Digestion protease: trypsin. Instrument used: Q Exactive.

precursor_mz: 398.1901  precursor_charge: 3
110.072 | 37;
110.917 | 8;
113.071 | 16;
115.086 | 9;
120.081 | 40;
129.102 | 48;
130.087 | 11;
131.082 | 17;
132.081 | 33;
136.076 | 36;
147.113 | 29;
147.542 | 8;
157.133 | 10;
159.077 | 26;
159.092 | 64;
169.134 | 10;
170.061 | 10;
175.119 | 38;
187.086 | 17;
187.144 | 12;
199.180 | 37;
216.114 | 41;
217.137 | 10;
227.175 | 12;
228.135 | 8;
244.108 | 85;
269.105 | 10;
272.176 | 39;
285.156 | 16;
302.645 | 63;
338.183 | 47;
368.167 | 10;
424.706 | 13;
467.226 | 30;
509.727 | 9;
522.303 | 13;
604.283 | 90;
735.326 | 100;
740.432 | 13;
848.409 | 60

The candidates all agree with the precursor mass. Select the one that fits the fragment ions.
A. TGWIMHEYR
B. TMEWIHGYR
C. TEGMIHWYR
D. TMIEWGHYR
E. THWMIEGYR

A

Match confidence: confident, 99%
Peak assignments: 175.119 -> y(1), 338.183 -> y(2), 467.226 -> y(3), 604.283 -> y(4), 302.645 -> y(4) 2+, 735.326 -> y(5), 368.167 -> y(5) 2+, 848.409 -> y(6), 424.706 -> y(6) 2+, 159.077 -> b(2), 509.727 -> b(8) 2+, 131.082 -> a(2), 216.114 -> int(GW-CO), 244.108 -> int(GW), 269.105 -> int(MH), 110.072 -> immonium H, 136.076 -> immonium Y, 159.092 -> immonium W